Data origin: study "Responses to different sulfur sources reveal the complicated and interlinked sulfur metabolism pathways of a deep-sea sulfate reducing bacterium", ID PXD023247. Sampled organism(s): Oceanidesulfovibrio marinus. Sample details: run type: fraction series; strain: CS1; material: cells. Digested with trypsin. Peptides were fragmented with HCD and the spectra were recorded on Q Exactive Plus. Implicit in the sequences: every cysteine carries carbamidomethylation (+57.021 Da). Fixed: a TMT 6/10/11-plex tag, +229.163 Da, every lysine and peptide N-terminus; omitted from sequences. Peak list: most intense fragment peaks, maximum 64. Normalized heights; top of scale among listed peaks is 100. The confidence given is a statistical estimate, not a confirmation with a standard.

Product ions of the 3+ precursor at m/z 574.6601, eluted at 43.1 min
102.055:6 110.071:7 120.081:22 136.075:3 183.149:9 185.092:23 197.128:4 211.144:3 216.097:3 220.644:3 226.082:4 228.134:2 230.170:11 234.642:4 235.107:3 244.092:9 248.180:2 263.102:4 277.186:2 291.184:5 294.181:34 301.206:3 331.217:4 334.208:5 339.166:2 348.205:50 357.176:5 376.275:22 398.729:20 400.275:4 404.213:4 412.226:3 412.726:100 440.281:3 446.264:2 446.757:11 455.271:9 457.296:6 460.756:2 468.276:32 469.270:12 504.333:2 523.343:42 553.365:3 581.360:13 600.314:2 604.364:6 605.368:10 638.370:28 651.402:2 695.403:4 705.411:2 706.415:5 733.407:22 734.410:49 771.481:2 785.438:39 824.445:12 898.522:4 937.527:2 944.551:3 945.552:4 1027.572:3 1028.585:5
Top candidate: THINEIFDFK
Certainty: very high, 99%
Formula: C75[13C]8H126N16[15N]2O21 | Share of listed intensity explained: 64% | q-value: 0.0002 | Observed mass: 1720.958 Da
Peaks accounted for: y(1) (376.28), y(2) (523.34), y(3) (638.37), y(4) (785.44), y(5) (898.52), y(6) (1027.57), b(1) (331.22), b(2) (468.28), b(2)++ (234.64), b(3) (581.36), b(3)++ (291.18), b(4) (695.40), b(4)++ (348.21), b(5) (824.45), b(5)++ (412.73), b(6) (937.53), b(6)++ (469.27), b(8)++ (600.31), b(5)-NH3++ (404.21), b(6)-NH3++ (460.76), a(2) (440.28), a(3) (553.37), internal NE-CO (216.10), internal NE-H2O (226.08), internal IN (228.13), internal FD-CO (235.11), internal NE (244.09), internal FD (263.10), internal INE-H2O (339.17), internal INE (357.18), imm. E (102.06), imm. H (110.07), imm. F (120.08), intact tag (230.17)